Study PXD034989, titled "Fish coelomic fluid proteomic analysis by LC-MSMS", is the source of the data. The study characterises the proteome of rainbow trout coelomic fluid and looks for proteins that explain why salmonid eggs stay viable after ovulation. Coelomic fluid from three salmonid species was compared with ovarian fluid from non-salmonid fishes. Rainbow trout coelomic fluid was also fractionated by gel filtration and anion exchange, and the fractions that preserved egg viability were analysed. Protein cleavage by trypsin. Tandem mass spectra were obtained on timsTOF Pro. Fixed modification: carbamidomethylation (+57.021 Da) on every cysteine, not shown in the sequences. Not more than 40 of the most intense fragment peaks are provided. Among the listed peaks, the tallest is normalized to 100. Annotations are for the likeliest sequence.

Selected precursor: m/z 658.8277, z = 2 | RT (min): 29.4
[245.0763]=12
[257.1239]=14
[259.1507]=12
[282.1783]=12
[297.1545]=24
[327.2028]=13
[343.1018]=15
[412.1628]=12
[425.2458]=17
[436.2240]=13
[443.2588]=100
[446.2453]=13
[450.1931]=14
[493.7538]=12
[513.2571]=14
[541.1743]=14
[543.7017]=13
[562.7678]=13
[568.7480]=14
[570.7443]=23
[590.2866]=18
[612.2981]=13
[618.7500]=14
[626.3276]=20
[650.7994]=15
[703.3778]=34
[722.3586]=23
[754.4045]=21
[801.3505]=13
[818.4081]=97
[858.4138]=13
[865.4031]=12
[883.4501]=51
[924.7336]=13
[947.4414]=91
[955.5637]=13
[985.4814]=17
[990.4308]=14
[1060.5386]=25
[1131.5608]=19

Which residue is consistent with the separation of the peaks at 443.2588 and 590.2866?
Observed difference: 147.0278. Matching residue: methionine (M) with oxidation. Residue mass: 147.0354.

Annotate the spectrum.
y4 443.2588
y5 590.2866
y6 703.3778
y7 818.4081
y8 947.4414
y9 1060.5386
y10 1131.5608
b3 257.1239
y4-H2O 425.2458
y7-CH4SO 754.4045
y8-CH4SO 883.4501
internal ED 245.0763
internal PAQ 297.1545

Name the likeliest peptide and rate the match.
GQAIEDLM[Oxidation]PAQK (0.99)

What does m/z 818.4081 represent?
m/z 818.4081 is y7: the last 7 residues (DLMPAQK), charge 1+.